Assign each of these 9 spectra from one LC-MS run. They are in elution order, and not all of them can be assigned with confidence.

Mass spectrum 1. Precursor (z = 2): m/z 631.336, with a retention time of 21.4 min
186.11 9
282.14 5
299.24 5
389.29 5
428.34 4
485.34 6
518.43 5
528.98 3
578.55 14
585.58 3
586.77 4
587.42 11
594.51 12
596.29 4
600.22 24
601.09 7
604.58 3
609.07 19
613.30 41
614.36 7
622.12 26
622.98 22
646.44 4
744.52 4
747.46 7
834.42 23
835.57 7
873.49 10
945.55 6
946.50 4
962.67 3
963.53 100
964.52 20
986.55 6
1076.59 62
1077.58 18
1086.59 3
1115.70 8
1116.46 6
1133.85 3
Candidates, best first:
1. (cam)-KIESTQELEK	medium
2. K(cam)IESTQELEK	very low
Observed mass: 1260.657 Da
Explained peaks, assuming the first: 186.11 (b1), 282.14 (b2-17), 299.24 (b2), 389.29 (y3), 428.34 (b3), 518.43 (y4), 646.44 (y5), 744.52 (b6), 747.46 (y6), 834.42 (y7), 835.57 (y7 M+1), 873.49 (b7), 945.55 (y8-18), 963.53 (y8), 964.52 (y8 M+1), 986.55 (b8), 1076.59 (y9), 1077.58 (y9 M+1), 1115.70 (b9)

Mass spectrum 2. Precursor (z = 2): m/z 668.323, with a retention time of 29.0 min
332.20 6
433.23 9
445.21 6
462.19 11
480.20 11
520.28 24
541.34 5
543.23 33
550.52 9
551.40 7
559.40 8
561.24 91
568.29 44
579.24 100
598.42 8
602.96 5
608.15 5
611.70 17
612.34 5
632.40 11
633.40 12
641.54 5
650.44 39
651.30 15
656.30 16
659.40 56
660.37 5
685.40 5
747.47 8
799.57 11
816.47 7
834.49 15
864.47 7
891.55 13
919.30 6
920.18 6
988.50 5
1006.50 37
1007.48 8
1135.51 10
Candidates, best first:
1. LSEN(deam)GSNLSTGQK	high
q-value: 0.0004
Observed mass: 1334.631 Da
Residues the ladder does not order: G11-K13
Explained peaks: 332.20 (y3), 433.23 (y4), 445.21 (b4), 520.28 (y5), 559.40 (y11-18^2), 568.29 (y11^2), 602.96 (y12-18^2), 611.70 (y12^2), 633.40 (y6), 659.40 (parent-18^2), 685.40 (b7-18), 747.47 (y7), 834.49 (y8), 891.55 (y9), 988.50 (y10-18), 1006.50 (y10), 1007.48 (y10 M+1), 1135.51 (y11)

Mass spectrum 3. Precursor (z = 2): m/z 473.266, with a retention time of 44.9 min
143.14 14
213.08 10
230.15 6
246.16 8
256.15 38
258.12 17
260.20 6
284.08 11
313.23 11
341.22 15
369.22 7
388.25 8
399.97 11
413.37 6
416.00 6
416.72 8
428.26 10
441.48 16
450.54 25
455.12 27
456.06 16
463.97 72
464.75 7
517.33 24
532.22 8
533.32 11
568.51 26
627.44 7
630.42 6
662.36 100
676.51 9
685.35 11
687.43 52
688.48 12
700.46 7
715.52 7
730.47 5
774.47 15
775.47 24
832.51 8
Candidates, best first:
1. (cam)-IIEETGVK	low
Observed mass: 944.517 Da
Explained peaks: 143.14 (a1), 246.16 (y2), 256.15 (a2), 284.08 (b2), 388.25 (y7^2), 413.37 (b3), 463.97 (parent-18^2), 533.32 (y5), 662.36 (y6), 700.46 (b6), 775.47 (y7)

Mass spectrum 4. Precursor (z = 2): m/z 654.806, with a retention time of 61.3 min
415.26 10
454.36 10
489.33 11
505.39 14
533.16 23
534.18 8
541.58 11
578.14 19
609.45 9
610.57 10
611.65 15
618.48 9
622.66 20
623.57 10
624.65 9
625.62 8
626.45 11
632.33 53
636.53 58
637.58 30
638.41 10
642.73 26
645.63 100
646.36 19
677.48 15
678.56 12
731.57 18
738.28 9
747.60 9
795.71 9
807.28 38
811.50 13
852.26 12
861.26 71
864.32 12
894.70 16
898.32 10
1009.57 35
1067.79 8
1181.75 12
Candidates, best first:
1. (cam)-IEDYVVENDR	medium
Observed mass: 1307.597 Da
Explained peaks: 415.26 (b3), 505.39 (y8^2), 533.16 (y4), 534.18 (y4 M+1), 578.14 (b4), 632.33 (y5), 645.63 (parent-18^2), 677.48 (b5), 731.57 (y6), 894.70 (y7), 1009.57 (y8)

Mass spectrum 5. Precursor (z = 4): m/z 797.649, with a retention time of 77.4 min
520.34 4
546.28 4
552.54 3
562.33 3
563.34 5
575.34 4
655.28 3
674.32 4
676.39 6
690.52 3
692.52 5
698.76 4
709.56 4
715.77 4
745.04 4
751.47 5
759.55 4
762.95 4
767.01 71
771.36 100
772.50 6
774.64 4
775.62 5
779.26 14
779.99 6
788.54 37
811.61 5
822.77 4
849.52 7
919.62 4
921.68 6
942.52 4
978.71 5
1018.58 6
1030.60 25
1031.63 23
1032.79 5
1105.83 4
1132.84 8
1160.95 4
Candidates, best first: no peptide assigned
Observed mass: 3186.567 Da

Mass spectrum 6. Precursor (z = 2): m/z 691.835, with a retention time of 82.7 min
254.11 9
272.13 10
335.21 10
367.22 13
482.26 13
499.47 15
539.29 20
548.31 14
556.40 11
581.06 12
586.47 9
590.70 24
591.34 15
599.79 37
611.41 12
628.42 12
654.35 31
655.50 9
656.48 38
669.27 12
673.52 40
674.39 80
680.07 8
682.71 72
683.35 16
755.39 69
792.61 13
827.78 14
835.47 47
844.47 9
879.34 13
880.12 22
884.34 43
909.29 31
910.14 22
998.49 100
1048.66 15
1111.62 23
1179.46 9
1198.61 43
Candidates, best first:
1. ALSLNETDGFM(cam)K	low
2. ALSLNETDGFMK(cam)	very low
Observed mass: 1381.655 Da
Explained peaks, assuming the first: 254.11 (b3-18), 272.13 (b3), 335.21 (y2), 367.22 (b4-18), 482.26 (y3), 499.47 (b5), 539.29 (y4), 556.40 (y9^2), 599.79 (y10^2), 611.41 (b6-17), 628.42 (b6), 654.35 (y5), 655.50 (y5 M+1), 656.48 (y11^2), 682.71 (parent-18^2), 755.39 (y6), 844.47 (b8), 884.34 (y7), 998.49 (y8), 1048.66 (b10), 1111.62 (y9), 1198.61 (y10)

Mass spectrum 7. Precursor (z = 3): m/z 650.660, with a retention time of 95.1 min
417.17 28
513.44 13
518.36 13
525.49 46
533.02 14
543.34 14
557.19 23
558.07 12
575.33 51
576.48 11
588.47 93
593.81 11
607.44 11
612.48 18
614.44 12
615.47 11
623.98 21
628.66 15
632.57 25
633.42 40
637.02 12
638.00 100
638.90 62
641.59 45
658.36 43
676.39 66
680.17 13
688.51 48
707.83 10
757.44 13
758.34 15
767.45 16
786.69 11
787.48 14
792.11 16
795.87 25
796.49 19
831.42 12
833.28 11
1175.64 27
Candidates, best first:
1. (+26)-LAGEHGIDLDQVTGTGAGGR	very low
Observed mass: 1948.958 Da
Explained peaks: 417.17 (y5), 518.36 (y6), 575.33 (y7), 576.48 (y7 M+1), 588.47 (b11^2), 623.98 (y13^2), 638.00 (b12^2), 676.39 (y8), 688.51 (b13^2), 757.44 (y9-18), 758.34 (y9-17 or b15-18^2), 767.45 (b15^2), 795.87 (b16^2), 831.42 (b17^2), 1175.64 (b11)

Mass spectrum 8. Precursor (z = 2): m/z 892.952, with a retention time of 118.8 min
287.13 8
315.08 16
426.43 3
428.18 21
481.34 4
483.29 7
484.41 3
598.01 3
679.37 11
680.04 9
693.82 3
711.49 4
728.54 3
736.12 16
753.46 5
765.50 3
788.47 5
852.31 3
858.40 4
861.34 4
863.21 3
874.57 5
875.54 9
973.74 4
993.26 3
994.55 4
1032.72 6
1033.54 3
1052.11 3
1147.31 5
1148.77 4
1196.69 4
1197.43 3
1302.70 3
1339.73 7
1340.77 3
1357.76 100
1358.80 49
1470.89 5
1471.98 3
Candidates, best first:
1. (cam)-AWIPIDGTYDLGPGPR	medium
Observed mass: 1783.889 Da
Explained peaks: 287.13 (a2), 315.08 (b2), 426.43 (y4), 428.18 (b3), 483.29 (y5), 484.41 (y5 M+1), 679.37 (y13^2), 711.49 (y7), 736.12 (y14^2), 753.46 (b6), 874.57 (y8), 1032.72 (y10), 1033.54 (y10 M+1), 1302.70 (b11), 1339.73 (y13-18), 1357.76 (y13), 1358.80 (y13 M+1), 1470.89 (y14), 1471.98 (y14 M+1)

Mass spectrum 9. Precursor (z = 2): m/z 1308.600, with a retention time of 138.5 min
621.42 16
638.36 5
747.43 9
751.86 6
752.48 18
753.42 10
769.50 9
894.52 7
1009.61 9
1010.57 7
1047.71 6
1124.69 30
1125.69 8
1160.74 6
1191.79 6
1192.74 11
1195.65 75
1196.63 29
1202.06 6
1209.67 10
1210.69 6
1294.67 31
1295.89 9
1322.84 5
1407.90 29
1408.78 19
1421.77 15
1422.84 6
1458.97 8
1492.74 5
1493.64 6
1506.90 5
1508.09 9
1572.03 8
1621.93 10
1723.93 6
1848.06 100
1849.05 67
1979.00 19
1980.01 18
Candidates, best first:
1. (cam)-GVNFYMPEDVLVADDFSNDANVK	low
Observed mass: 2615.185 Da
Explained peaks: 621.42 (b5-17), 638.36 (b5), 747.43 (y7), 752.48 (b6-17), 753.42 (b6-17 M+1), 769.50 (b6), 894.52 (y8), 1009.61 (y9), 1010.57 (y9 M+1), 1124.69 (y10), 1125.69 (y10 M+1), 1191.79 (b10-18), 1192.74 (b10-17), 1195.65 (y11), 1196.63 (y11 M+1), 1202.06 (y21^2), 1209.67 (b10), 1210.69 (b10 M+1), 1294.67 (y12), 1322.84 (b11), 1407.90 (y13), 1408.78 (y13 M+1), 1421.77 (b12), 1422.84 (b12 M+1), 1492.74 (b13), 1506.90 (y14), 1621.93 (y15), 1848.06 (y17), 1849.05 (y17 M+1), 1979.00 (y18), 1980.01 (y18 M+1)

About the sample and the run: The biological source of the sample is Bacillus subtilis subsp. subtilis str. 168. Sample conditions: strain: 168 trp+; material: cells; extract: trypsin digest; method: LTQ Orbitrap Elite, CID. Protease used: trypsin. Fragmentation was done with CID. Fragment tolerance: 0.5 m/z.